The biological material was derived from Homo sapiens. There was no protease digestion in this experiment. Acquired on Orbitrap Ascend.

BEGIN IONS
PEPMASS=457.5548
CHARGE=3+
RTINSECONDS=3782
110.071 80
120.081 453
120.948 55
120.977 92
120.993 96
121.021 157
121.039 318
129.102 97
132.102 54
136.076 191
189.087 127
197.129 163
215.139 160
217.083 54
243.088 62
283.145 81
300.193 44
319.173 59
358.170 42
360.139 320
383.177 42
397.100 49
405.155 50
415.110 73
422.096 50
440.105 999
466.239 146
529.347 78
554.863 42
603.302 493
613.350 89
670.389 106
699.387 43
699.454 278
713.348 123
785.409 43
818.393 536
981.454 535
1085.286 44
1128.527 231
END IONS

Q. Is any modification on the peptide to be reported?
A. No.

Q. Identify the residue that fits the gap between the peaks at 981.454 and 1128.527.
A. Gap of 147.073 observed, consistent with residue mass 147.068 for phenylalanine (F).

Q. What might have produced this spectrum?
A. ELFYSQHFSGR
Reliability: 0.99

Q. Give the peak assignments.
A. 110.071 is imm. H; 120.081 is imm. F; 136.076 is imm. Y; 215.139 is a2; 319.173 is y3; 466.239 is y4; 603.302 is y5; 713.348 is y6-H2O; 818.393 is y7; 981.454 is y8; 1128.527 is y9

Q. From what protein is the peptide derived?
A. Cullin-2 (CUL2, Q13617), residues 541 to 551.